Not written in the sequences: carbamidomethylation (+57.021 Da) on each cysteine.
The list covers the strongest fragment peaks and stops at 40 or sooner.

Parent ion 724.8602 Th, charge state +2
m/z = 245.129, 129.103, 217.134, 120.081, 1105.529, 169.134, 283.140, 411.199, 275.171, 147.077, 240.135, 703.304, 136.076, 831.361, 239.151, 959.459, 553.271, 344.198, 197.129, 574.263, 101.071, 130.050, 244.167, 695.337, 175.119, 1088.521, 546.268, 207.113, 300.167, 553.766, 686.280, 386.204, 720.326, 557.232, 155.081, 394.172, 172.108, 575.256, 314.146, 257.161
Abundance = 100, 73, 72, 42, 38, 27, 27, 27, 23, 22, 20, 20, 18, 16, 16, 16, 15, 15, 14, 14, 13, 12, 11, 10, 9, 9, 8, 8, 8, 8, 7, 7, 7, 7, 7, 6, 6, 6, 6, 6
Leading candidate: FPVPGQQYEQKQ
Probability correct: 90%
Not ruled out: n/a
Calculated mass: 1447.7096 Da
Mass error: -2.6 ppm
Matched intensity: 69%
Backbone bonds with an ion: 5 of 11
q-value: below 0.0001
From protein: YCII-related domain-containing protein (NCU08954, Q1K6L1)
Protein positions: 190-201
Taxon: Neurospora crassa
Precursor neutral mass: 1447.706 Da
Residues the ladder does not order: F1-P2, P4-Q7, Y8-Q10
Peak annotations:
- b2, 245.129
- a2, 217.134
- immonium F, 120.081
- y9, 1105.529
- int. PV-CO, 169.134
- int. PGQ, 283.140
- int. PGQQ, 411.199
- y2, 275.171
- y1, 147.077
- int. PGQQYE, 703.304
- immonium Y, 136.076
- y9++, 553.271
- b3, 344.198
- int. PV, 197.129
- int. PGQQY, 574.263
- immonium Q, 101.071
- y1-NH3, 130.050
- y5, 695.337
- y3-NH3, 386.204
- int. PG, 155.081
- int. GQQ, 314.146
- y2-H2O, 257.161

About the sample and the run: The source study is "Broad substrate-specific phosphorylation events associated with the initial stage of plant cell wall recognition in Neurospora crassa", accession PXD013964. The origin of the sample is Neurospora crassa. Experimental condition: strain: FGSC 2489; genotype: wild type; medium: Vogel's salts, pre-grown on 2% sucrose; treatment: D-galacturonic acid + L-rhamnose; dose: 1 mM each; time: 2 minute. The proteins had been digested by trypsin. Data were collected on Q Exactive.